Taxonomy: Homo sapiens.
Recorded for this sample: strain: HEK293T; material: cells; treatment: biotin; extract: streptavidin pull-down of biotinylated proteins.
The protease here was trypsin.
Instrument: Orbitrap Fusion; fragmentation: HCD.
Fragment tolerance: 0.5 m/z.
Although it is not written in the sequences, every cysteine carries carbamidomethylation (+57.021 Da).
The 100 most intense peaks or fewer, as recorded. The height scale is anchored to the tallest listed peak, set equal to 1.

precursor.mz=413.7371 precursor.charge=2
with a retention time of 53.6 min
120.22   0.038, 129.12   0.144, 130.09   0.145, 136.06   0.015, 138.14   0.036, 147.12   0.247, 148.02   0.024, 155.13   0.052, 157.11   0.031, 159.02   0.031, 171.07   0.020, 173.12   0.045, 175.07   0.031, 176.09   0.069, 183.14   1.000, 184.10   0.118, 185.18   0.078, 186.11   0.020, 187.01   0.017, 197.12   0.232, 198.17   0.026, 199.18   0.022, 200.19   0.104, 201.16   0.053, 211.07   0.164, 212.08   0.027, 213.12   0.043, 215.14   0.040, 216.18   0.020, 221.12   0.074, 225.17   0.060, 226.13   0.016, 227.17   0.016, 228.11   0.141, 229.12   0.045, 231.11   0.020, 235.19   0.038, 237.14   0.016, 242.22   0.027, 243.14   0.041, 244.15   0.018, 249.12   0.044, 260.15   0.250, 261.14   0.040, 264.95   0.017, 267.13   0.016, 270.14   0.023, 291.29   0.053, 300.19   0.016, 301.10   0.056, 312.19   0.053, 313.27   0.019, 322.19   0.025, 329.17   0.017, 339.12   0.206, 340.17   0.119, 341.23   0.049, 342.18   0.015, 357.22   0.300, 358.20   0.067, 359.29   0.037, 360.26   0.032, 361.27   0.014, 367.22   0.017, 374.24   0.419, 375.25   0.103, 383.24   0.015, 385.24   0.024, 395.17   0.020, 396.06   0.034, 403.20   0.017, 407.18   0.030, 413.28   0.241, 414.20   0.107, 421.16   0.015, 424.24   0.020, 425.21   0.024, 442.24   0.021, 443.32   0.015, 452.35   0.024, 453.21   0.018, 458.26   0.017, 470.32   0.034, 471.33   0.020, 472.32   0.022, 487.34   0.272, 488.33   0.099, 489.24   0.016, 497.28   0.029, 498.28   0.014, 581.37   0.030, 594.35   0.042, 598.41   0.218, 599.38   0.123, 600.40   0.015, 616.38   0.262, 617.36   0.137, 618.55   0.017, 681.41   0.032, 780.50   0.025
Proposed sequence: (pyro)-QVEINLK [99%]
Mods: cyclisation to pyroglutamate on the N-terminus
Chemical formula: C37H63N9O12
Monoisotopic mass: 825.4596 Da
Error: +0.0 ppm
Intensity explained: 55%
Bond coverage: 5 of 6
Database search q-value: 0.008
Protein's organism: Homo sapiens
Neutral mass: 825.460 Da
Order not fixed by the main ion series: Q1-V2
Assignments: y1-H2O at 129.12, y1-NH3 at 130.09, y1 at 147.12, a2 at 183.14, b2 at 211.07, y2-H2O at 242.22, y2-NH3 at 243.14, y2 at 260.15, a3 at 312.19, b3-H2O at 322.19, b3 at 340.17, y3-NH3 at 357.22, y3 at 374.24, y3 M+1 at 375.25, a4 at 425.21, y4-NH3 at 470.32, y4 at 487.34, y4 M+1 at 488.33, y5-H2O at 598.41, y5 at 616.38, y5 M+1 at 617.36